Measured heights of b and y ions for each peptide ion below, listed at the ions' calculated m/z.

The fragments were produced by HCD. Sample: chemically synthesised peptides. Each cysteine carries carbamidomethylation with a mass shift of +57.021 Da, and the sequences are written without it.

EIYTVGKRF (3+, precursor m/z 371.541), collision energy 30
870.483 / 1 y7, 707.420 / 31 y6, 606.372 / 66 y5, 507.304 / 100 y4, 492.287 / 1 y8^2, 450.282 / 5 y3,
435.745 / 52 y7^2, 354.214 / 49 y6^2, 322.187 / 5 y2, 303.690 / 27 y5^2, 254.156 / 9 y4^2, 166.086 / 4 y1

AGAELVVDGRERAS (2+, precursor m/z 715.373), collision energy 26
1097.559 / 7 b11, 889.449 / 5 y8, 790.380 / 6 y7, 755.393 / 38 b8, 679.855 / 5 y13^2, 675.353 / 100 y6,
662.852 / 30 b13^2, 651.344 / 3 y12^2, 640.366 / 10 b7, 627.333 / 30 b12^2, 551.304 / 40 y10^2, 541.298 / 25 b6,
462.231 / 4 y4, 442.230 / 26 b5, 333.188 / 15 y3, 329.146 / 13 b4, 200.103 / 4 b3

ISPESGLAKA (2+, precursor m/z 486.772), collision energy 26
859.452 / 7 y9, 772.420 / 34 y8, 675.367 / 3 y7, 546.325 / 6 y6, 430.230 / 9 y9^2, 386.714 / 100 y8^2,
218.150 / 1 y2, 201.123 / 14 b2

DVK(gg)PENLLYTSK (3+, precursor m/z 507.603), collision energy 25
1064.562 / 3 y9, 1023.547 / 3 b8, 910.463 / 29 b7, 838.467 / 15 y7, 797.379 / 30 b6, 724.424 / 17 y6,
683.336 / 10 b5, 653.854 / 83 y10^2, 611.340 / 95 y5, 532.785 / 48 y9^2, 498.256 / 100 y4, 457.241 / 36 b3,
455.735 / 6 b7^2, 399.193 / 6 b6^2, 362.716 / 4 y6^2, 342.172 / 7 b5^2, 335.193 / 21 y3, 306.174 / 8 y5^2,
249.632 / 4 y4^2, 234.145 / 12 y2, 229.124 / 1 b3^2, 215.103 / 21 b2, 147.113 / 5 y1

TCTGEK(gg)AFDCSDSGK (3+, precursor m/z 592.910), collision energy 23
1124.468 / 1 b9, 1009.441 / 1 b8, 986.388 / 9 y9, 915.351 / 22 y8, 862.372 / 6 b7, 838.338 / 8 y14^2,
791.335 / 3 b6, 768.283 / 27 y7, 758.323 / 100 y13^2, 743.782 / 2 b12^2, 707.799 / 21 y12^2, 679.288 / 3 y11^2,
653.256 / 12 y6, 614.767 / 9 y10^2, 562.737 / 7 b9^2, 549.197 / 7 b5, 505.224 / 4 b8^2, 493.698 / 2 y9^2,
493.225 / 5 y5, 458.179 / 10 y8^2, 431.690 / 6 b7^2, 406.193 / 2 y4, 396.171 / 3 b6^2, 384.645 / 3 y7^2,
363.133 / 4 b3, 327.132 / 1 y6^2, 291.166 / 5 y3, 262.086 / 30 b2, 204.134 / 1 y2, 147.113 / 2 y1

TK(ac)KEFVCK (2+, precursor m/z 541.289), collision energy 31
980.523 / 5 y7, 935.466 / 7 b7, 810.418 / 100 y6, 775.435 / 15 b6, 682.323 / 39 y5, 676.366 / 8 b5,
553.280 / 18 y4, 529.298 / 11 b4, 490.765 / 36 y7^2, 406.212 / 15 y3, 405.713 / 4 y6^2, 400.255 / 4 b3,
307.143 / 55 y2, 272.160 / 48 b2, 147.113 / 20 y1

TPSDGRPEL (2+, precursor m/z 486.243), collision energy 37
870.432 / 11 y8, 773.379 / 100 y7, 686.347 / 29 y6, 614.289 / 2 b6, 571.320 / 52 y5, 435.719 / 17 y8^2,
358.197 / 14 y3, 199.108 / 11 b2, 132.102 / 3 y1

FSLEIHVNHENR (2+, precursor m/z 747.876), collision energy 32
1260.644 / 6 y10, 1206.590 / 7 b10, 1147.560 / 20 y9, 1018.518 / 33 y8, 940.489 / 4 b8, 905.434 / 100 y7,
826.446 / 10 b7, 768.375 / 62 y6, 727.377 / 23 b6, 674.342 / 26 y11^2, 669.306 / 57 y5, 630.826 / 21 y10^2,
590.318 / 7 b5, 574.284 / 12 y9^2, 555.263 / 22 y4, 509.762 / 26 y8^2, 477.234 / 31 b4, 453.220 / 42 y7^2,
418.204 / 11 y3, 348.192 / 7 b3, 289.162 / 28 y2, 235.108 / 18 b2, 175.119 / 16 y1

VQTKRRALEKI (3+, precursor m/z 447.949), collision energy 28
621.886 / 13 y10^2, 613.378 / 6 b5, 605.873 / 100 b10^2, 557.856 / 10 y9^2, 541.825 / 26 b9^2, 477.304 / 1 b8^2,
385.243 / 2 b6^2, 260.197 / 3 y2, 228.134 / 2 b2, 132.102 / 16 y1

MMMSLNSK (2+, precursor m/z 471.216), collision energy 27
810.385 / 42 y7, 679.344 / 100 y6, 548.304 / 29 y5, 461.272 / 7 y4, 405.696 / 2 y7^2, 394.129 / 2 b3,
348.188 / 7 y3, 263.088 / 27 b2, 234.145 / 3 y2, 147.113 / 2 y1

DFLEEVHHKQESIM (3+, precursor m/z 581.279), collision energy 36
1009.488 / 10 y8, 872.429 / 14 y7, 796.889 / 5 b13^2, 740.367 / 86 y12^2, 735.371 / 10 y6, 683.825 / 48 y11^2,
619.303 / 14 y10^2, 554.782 / 10 y9^2, 505.248 / 19 y8^2, 376.187 / 10 b3, 263.142 / 19 y2, 263.103 / 100 b2,
150.058 / 81 y1

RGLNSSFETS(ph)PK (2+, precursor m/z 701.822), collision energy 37
992.480 / 8 b9, 891.432 / 100 b8, 762.389 / 39 b7, 615.321 / 28 b6, 528.289 / 8 b5, 512.212 / 2 y4,
441.257 / 7 b4, 411.164 / 3 y3, 327.214 / 4 b3, 244.166 / 66 y2, 147.113 / 17 y1

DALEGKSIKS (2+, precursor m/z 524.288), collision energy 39
861.504 / 17 y8, 814.430 / 3 b8, 748.420 / 46 y7, 701.346 / 13 b7, 619.377 / 46 y6, 614.314 / 3 b6,
562.356 / 6 y5, 486.219 / 3 b5, 466.774 / 3 y9^2, 434.261 / 20 y4, 431.256 / 14 y8^2, 429.198 / 7 b4,
374.714 / 3 y7^2, 347.229 / 7 y3, 300.155 / 37 b3, 234.145 / 46 y2, 187.071 / 100 b2, 106.050 / 10 y1

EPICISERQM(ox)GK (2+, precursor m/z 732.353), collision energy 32
1317.593 / 5 b11, 1237.603 / 22 y10, 1124.519 / 55 y9, 964.488 / 38 y8, 851.404 / 100 y7, 764.372 / 14 y6,
667.831 / 43 y11^2, 635.329 / 19 y5, 619.305 / 17 y10^2, 562.763 / 38 y9^2, 500.217 / 12 b4, 479.228 / 5 y4,
351.170 / 10 y3, 227.103 / 12 b2, 204.134 / 28 y2, 147.113 / 16 y1